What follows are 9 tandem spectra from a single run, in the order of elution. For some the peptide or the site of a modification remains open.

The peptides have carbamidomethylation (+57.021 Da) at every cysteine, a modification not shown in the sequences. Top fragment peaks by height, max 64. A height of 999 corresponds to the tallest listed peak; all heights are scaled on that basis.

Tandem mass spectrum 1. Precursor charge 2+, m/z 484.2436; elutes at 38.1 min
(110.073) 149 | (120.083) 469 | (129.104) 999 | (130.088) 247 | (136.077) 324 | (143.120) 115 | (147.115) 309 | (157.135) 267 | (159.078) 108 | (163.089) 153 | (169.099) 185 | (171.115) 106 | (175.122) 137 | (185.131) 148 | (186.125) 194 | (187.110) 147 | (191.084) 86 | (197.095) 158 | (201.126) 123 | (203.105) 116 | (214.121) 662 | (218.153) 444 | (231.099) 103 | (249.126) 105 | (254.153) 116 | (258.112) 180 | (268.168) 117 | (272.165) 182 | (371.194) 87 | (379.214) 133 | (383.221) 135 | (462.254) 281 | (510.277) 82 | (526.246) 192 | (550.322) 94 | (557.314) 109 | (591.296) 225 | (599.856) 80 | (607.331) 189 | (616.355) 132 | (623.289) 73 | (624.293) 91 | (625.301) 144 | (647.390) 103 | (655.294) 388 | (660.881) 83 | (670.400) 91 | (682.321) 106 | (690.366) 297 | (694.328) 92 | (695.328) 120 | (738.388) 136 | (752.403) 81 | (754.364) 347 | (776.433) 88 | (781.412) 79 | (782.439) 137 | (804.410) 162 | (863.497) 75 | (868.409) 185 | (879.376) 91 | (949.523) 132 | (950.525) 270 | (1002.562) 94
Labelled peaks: b(2)+ at 214.12 | imm. F at 120.08 | y(5)+ at 655.29 | y(6)+ at 754.36 | y(6)-CH4SO+ at 690.37 | y(4)-CH4SO+ at 462.25 | y(5)-CH4SO+ at 591.30 | a(2)+ at 186.13 | y(4)+ at 526.25 | y(7)+ at 868.41 | y(7)-CH4SO+ at 804.41 | b(2)-NH3+ at 197.10 | y(1)+ at 175.12 | y(3)+ at 379.21
Rank 1: VNVEM(ox)FGR (prob. 0.99)

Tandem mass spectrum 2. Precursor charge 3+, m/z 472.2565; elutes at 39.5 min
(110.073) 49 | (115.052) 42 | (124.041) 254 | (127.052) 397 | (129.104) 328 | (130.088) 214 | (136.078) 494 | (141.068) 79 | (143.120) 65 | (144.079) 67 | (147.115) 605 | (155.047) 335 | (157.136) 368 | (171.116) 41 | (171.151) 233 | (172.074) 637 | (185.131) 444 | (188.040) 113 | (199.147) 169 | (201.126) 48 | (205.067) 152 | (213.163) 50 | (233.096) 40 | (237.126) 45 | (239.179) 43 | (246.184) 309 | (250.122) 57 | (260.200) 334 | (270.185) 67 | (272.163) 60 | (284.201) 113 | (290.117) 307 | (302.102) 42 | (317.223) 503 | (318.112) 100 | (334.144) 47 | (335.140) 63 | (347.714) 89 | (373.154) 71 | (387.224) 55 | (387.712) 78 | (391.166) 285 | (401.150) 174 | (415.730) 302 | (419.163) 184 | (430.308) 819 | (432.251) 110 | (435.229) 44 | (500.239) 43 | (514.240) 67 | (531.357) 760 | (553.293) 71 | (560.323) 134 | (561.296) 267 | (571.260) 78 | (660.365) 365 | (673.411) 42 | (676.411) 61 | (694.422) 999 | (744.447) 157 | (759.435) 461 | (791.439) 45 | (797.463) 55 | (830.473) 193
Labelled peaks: y(1)+ at 147.12 | y(2)+ at 246.18 | y(1)-NH3+ at 130.09 | b(4)-NH3+ at 401.15 | b(2)+ at 205.07 | b(2)-CH4SO+ at 141.07 | y(7)+ at 797.46 | imm. H at 110.07
Rank 1: GM(ox)VNTVSHLVDVK (prob. 0.90)

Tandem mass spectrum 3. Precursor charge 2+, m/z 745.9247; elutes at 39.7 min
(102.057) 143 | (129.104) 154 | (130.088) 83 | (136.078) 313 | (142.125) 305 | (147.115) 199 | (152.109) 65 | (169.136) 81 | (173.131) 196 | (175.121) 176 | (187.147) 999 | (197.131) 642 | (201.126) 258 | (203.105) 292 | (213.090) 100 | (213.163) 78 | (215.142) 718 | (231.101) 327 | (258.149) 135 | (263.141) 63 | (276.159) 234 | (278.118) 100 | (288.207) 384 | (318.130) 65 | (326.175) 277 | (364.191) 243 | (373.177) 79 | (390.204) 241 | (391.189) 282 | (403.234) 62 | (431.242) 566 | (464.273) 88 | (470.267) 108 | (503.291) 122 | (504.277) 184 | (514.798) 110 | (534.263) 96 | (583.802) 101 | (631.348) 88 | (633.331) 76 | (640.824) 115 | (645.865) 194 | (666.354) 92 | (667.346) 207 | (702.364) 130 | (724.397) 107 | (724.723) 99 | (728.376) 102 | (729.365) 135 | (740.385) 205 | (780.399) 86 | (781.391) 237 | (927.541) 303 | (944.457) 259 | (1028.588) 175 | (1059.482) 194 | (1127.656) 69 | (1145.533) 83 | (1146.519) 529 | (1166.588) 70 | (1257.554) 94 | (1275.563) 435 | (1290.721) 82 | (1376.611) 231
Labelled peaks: imm. Y at 136.08 | y(8)+ at 927.54 | b(2)+ at 201.13 | b(3)+ at 364.19 | a(2)+ at 173.13 | y(11)++ at 645.87 | y(1)+ at 175.12 | y(9)+ at 1028.59 | imm. E at 102.06 | y(9)++ at 514.80 | y(8)++ at 464.27 | y(11)+ at 1290.72 | y(10)+ at 1127.66
Rank 1: TVYVTPDKELVAR (prob. 0.90)
Probably co-isolated: ITESDYNYINEK (2+, m/z 744.86): y(1)+ at 147.12 | b(2)+ at 215.14 | y(2)+ at 276.16 | y(3)+ at 390.20 | y(4)+ at 503.29 | y(5)+ at 666.35 | y(6)+ at 780.40 | y(9)+ at 1145.53

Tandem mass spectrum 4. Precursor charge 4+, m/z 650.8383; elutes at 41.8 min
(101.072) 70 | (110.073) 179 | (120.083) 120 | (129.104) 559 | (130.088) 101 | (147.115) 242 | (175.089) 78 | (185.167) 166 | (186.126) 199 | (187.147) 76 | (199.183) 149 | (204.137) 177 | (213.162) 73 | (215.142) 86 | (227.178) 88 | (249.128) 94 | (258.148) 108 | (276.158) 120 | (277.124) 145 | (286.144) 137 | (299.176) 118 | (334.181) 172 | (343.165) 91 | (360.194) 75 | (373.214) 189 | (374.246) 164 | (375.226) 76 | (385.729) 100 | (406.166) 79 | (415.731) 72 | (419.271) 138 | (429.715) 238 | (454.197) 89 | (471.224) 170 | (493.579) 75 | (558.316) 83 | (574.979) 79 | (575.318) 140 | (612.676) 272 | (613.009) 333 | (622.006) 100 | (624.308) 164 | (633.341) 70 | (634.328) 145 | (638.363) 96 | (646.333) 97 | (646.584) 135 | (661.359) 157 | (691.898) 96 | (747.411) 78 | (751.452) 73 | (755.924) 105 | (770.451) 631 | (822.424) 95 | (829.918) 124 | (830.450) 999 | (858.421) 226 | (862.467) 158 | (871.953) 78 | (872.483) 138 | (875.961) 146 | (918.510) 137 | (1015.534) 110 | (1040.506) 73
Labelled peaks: y(1)-H2O+ at 129.10 | y(1)+ at 147.12 | y(8)++ at 429.72 | y(8)+ at 858.42 | y(2)-H2O+ at 186.13 | imm. H at 110.07 | y(2)+ at 204.14 | y(6)+ at 624.31 | b(2)+ at 277.12 | parent-NH3++++ at 646.58 | imm. F at 120.08 | y(3)-NH3+ at 258.15 | y(1)-NH3+ at 130.09 | parent-H2O++++ at 646.33 | b(16)++ at 822.42 | a(2)+ at 249.13 | b(17)++ at 871.95 | y(14)+++ at 493.58
Rank 1: EFIGHGIGPTIHESPAVPHYGEAGK (prob. 0.90)
Probably co-isolated: GDLGQPVGGFPEK (2+, m/z 650.84): y(2)+ at 276.16 | b(3)+ at 286.14 | b(4)+ at 343.17 | y(3)+ at 373.21 | b(5)+ at 471.22 | y(6)+ at 634.33 | y(8)+ at 830.45 | y(10)+ at 1015.53

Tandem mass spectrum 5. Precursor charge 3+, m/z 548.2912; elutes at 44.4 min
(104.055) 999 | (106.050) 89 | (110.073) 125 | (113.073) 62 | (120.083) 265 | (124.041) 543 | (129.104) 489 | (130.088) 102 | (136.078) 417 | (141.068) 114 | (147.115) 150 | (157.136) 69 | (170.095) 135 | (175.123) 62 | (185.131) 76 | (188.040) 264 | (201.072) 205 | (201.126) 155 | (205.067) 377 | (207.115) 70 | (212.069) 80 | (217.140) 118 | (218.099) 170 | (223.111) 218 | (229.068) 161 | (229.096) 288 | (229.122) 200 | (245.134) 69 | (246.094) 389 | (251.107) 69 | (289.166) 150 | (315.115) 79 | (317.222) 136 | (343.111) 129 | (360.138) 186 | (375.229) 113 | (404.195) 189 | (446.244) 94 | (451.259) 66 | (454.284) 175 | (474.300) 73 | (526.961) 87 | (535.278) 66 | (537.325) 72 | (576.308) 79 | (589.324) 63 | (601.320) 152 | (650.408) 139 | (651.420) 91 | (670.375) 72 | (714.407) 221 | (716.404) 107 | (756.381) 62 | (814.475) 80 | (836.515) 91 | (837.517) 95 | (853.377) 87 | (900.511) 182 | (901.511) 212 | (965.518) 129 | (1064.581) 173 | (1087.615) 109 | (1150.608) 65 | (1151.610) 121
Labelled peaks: imm. M at 104.06 | b(2)+ at 205.07 | y(2)-H2O+ at 229.12 | imm. H at 110.07 | b(2)-CH4SO+ at 141.07 | y(3)+ at 375.23 | parent-CH4SO+++ at 526.96 | y(4)+ at 474.30 | y(12)++ at 670.38 | y(5)+ at 589.32
Rank 1: GM(ox)VNTVSHLVDVKEV (prob. 0.90)
Probably co-isolated: MNNMSYSVLM(ox)HGLK (3+, m/z 547.60): y(1)+ at 147.12 | b(2)+ at 246.09 | y(3)+ at 317.22 | b(3)+ at 360.14 | y(4)+ at 454.28 | y(5)+ at 601.32 | y(6)+ at 714.41 | y(8)+ at 900.51 | y(10)+ at 1150.61

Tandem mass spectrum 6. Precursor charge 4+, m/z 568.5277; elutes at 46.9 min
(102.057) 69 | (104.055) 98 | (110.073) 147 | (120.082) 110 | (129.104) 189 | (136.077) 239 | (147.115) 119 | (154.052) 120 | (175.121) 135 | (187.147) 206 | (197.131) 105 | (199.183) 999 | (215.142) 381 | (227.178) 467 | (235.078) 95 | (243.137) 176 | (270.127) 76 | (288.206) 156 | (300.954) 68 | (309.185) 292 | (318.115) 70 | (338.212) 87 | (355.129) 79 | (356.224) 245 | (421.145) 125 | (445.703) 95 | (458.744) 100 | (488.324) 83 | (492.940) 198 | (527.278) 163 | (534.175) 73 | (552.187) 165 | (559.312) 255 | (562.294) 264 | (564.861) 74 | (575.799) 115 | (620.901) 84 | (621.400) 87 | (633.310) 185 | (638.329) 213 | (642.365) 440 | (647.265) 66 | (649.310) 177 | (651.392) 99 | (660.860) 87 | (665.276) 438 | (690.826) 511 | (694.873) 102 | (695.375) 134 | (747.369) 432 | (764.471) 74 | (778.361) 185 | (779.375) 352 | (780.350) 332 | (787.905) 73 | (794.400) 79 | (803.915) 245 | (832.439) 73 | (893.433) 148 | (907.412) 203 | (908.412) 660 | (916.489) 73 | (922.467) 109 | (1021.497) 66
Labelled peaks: y(11)++ at 690.83 | y(5)+ at 642.37 | b(6)+ at 665.28 | y(12)++ at 747.37 | y(13)++ at 803.92 | imm. Y at 136.08 | y(10)++ at 633.31 | b(7)+ at 778.36 | b(5)+ at 552.19 | y(2)+ at 288.21 | imm. H at 110.07 | y(1)+ at 175.12 | b(4)+ at 421.15 | y(9)++ at 575.80 | y(7)++ at 458.74 | imm. M at 104.06 | b(2)+ at 235.08 | y(7)+ at 916.49 | b(5)-H2O+ at 534.18 | internal ADM at 318.12 | imm. E at 102.06 | b(6)-H2O+ at 647.27
Rank 1: SM(ox)ADMIIIDDYAHHPQEIR (prob. 0.98)

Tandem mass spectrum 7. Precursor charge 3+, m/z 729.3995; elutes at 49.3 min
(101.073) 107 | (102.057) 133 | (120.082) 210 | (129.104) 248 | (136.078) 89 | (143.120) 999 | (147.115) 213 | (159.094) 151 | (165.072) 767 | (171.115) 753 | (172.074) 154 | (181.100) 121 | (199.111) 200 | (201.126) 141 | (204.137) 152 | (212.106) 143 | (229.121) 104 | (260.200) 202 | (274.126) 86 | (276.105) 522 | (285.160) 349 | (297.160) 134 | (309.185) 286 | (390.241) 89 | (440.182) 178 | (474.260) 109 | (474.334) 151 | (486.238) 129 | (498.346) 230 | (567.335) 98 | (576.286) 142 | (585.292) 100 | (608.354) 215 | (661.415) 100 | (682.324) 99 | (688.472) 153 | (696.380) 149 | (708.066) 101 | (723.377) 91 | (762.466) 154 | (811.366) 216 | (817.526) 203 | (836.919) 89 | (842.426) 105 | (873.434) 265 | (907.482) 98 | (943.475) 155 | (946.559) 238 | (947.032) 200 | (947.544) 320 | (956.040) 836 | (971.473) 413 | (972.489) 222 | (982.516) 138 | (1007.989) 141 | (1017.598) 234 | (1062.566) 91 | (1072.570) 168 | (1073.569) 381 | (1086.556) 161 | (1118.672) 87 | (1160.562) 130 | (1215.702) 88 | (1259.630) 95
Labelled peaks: y(17)++ at 956.04 | b(2)+ at 276.11 | b(8)+ at 971.47 | y(1)-H2O+ at 129.10 | y(8)+ at 946.56 | y(9)+ at 1017.60 | y(11)++ at 608.35 | y(1)+ at 147.12 | y(2)+ at 260.20 | y(17)-H2O++ at 947.03 | a(8)+ at 943.48 | y(6)+ at 688.47 | y(4)+ at 474.33 | internal PVRVDE at 696.38 | b(2)-CH4SO+ at 212.11 | b(10)-H2O++ at 576.29 | imm. E at 102.06 | b(8)++ at 486.24 | imm. Q at 101.07 | b(7)+ at 842.43 | parent-CH4SO+++ at 708.07 | b(10)++ at 585.29 | b(8)-CH4SO+ at 907.48 | internal PVRVD at 567.34 | y(11)+ at 1215.70
Rank 1: M(ox)QPVRVDEPTAEETITILK (prob. 0.90)

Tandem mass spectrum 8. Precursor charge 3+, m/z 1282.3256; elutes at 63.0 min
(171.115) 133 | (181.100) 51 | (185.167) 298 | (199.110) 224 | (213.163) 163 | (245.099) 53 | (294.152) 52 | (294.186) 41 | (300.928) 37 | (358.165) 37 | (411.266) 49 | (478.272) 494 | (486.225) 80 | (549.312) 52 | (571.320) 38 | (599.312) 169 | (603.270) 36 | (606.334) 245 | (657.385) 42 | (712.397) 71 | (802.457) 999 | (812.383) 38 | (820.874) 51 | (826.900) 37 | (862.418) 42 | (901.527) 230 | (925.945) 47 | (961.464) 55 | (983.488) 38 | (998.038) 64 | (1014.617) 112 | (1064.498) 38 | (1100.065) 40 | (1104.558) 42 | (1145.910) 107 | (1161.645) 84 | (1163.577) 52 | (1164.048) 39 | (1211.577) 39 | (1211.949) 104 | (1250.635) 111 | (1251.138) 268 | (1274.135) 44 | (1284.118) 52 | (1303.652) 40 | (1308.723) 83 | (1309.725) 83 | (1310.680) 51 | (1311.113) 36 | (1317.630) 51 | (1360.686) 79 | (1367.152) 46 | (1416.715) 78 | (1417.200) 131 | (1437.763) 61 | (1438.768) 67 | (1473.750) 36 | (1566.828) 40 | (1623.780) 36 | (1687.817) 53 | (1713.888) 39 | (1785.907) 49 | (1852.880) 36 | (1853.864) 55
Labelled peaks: y(8)+ at 802.46 | y(4)+ at 478.27 | a(2)+ at 185.17 | y(6)+ at 606.33 | y(9)+ at 901.53 | internal PT at 199.11 | b(2)+ at 213.16 | internal PT-CO at 171.12 | y(10)+ at 1014.62 | y(11)+ at 1161.65 | y(12)+ isotope at 1309.73 | y(12)+ at 1308.72 | y(27)++ at 1416.72 | y(13)+ isotope at 1438.77 | y(13)+ at 1437.76 | internal PM(ox) at 245.10 | y(5)+ at 549.31 | internal PT-H2O at 181.10 | b(4)+ at 411.27 | y(2)+ at 294.19 | internal PM(ox)MNI at 603.27
Rank 1: VLPTPM(ox)MNIINGGSHSDAPIAFQEFM(ox)IVPVGAPSFK (prob. 0.45); VLPTPMM(ox)NIINGGSHSDAPIAFQEFM(ox)IVPVGAPSFK (prob. 0.45)

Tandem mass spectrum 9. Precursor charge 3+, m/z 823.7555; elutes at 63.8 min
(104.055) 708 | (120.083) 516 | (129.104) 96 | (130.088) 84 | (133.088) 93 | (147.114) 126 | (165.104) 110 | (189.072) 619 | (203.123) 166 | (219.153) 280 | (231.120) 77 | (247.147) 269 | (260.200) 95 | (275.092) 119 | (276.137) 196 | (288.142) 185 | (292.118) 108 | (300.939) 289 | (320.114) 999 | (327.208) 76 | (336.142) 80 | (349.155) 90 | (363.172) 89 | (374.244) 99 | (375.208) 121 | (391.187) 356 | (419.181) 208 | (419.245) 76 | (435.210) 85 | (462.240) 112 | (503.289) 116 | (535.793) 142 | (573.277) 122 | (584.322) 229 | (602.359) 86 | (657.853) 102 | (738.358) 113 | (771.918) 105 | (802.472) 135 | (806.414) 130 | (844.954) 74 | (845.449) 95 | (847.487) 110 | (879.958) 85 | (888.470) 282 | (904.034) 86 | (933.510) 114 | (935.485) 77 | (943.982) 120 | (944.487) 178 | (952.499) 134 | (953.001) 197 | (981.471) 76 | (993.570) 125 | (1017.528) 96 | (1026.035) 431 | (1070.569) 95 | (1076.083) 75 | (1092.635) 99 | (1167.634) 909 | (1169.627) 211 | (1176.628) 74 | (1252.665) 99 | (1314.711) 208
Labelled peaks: b(3)+ at 320.11 | y(10)+ at 1167.63 | imm. M at 104.06 | b(2)+ at 189.07 | imm. F at 120.08 | y(17)++ at 1026.04 | a(4)+ at 391.19 | y(15)++ at 888.47 | internal VF-CO at 219.15 | internal VF at 247.15 | y(10)++ at 584.32 | y(11)+ at 1314.71 | b(4)+ at 419.18 | y(16)++ isotope at 953.00 | internal FQ at 276.14 | internal GMV at 288.14 | y(16)-NH3++ isotope at 944.49 | internal MV-CO at 203.12 | y(9)++ at 535.79 | y(7)+ at 802.47 | y(16)++ at 952.50 | y(1)+ at 147.11 | internal VFQ at 375.21 | y(16)-NH3++ at 943.98 | y(4)+ at 503.29 | y(8)+ at 933.51 | internal VFQS at 462.24 | a(3)+ at 292.12 | y(11)++ at 657.85 | y(3)+ at 374.24 | y(17)-NH3++ at 1017.53 | y(1)-H2O+ at 129.10 | y(9)+ at 1070.57 | y(14)++ isotope at 845.45 | y(2)+ at 260.20 | internal SFN at 349.16 | internal FQS at 363.17 | y(5)+ at 602.36 | internal GMVF at 435.21 | y(15)-NH3++ at 879.96 | y(1)-NH3+ at 130.09 | internal MV at 231.12 | y(14)++ at 844.95
Rank 1: MGMVFQSFNLFPHMTVVENLK (prob. 0.99)

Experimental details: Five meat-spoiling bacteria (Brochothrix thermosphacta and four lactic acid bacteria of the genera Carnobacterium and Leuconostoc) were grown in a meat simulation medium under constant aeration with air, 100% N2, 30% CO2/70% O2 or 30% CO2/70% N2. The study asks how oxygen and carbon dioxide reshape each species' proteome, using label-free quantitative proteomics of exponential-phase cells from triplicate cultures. Recorded for this sample: material: bacterial cells; medium: meat simulation medium; time: exponential growth phase. Proteolysis was carried out with trypsin. MS instrument: Q Exactive HF-X | fragmentation: HCD.